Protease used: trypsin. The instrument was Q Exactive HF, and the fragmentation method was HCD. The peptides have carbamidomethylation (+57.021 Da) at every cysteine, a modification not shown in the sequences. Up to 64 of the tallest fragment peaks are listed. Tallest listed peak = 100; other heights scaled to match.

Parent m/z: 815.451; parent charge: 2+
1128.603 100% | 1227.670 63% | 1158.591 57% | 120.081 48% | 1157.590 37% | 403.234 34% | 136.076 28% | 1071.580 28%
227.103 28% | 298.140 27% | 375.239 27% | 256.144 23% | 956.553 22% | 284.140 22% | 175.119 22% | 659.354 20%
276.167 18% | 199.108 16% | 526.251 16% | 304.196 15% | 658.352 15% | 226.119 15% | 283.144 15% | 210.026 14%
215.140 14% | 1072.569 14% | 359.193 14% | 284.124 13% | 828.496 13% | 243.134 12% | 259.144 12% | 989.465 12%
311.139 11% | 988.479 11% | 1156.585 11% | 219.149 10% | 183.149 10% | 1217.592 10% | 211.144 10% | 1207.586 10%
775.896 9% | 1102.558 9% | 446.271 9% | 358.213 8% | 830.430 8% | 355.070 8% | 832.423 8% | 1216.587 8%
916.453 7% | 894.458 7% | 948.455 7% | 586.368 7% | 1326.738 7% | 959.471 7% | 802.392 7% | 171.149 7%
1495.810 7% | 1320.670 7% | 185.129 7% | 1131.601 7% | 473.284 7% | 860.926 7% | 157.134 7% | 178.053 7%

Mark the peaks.
imm. F at 120.081; y1 at 175.119; a4 at 375.239; b4 at 403.234; y4 at 473.284; y5 at 586.368; y7 at 828.496; y8 at 956.553; y9 at 1071.580; y10 at 1128.603; y11 at 1227.670; y12 at 1326.738

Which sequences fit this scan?
VGFVVGN(deam)QEIIQGLR
Probability correct: 98%

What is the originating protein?
Aspartate aminotransferase (aspC, Q55679), residues 252 to 266.

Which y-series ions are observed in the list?
y1, y4, y5, y7, y8, y9, y10, y11 and y12.

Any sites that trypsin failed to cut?
The peptide contains none.

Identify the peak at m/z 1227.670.
m/z 1227.670 is assigned as y11, that is, the last 11 residues (VGNQEIIQGLR), charge 1+.